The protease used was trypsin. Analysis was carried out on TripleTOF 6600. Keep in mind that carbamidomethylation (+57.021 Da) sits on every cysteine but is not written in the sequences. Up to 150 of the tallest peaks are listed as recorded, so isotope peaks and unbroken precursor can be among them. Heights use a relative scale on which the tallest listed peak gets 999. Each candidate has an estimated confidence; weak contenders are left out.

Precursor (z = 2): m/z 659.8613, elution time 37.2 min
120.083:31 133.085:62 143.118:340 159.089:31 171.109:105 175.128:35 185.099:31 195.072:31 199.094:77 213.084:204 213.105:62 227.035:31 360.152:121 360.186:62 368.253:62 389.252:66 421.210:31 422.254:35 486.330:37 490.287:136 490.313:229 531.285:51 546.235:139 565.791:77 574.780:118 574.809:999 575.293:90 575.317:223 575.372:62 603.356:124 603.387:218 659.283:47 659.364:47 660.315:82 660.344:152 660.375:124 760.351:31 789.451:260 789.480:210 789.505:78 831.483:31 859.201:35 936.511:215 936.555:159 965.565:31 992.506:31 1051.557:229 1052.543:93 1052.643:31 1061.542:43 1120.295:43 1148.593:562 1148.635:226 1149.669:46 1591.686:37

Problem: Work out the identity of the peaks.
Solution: y3 389.252; y4 490.287; y5 603.387; y6 789.451; y7 936.511; y8 1051.557; y9 1148.593; y9++ 574.809; b2 171.109; y9-H2O++ 565.791; a2 143.118; int. PD 213.084; int. PDF 360.152; int. PDFW 546.235; int. PDFWLT 760.351; immonium F 120.083; immonium W 159.089; y9++ M+1 575.317; y8 M+1 1052.543

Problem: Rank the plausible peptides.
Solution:
* GIPDFWLTTLR: 99%

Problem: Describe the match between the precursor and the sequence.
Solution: Theoretical m/z 659.8613; mass error -0.1 ppm.

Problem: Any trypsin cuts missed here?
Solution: No.

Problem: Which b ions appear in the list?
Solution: b2.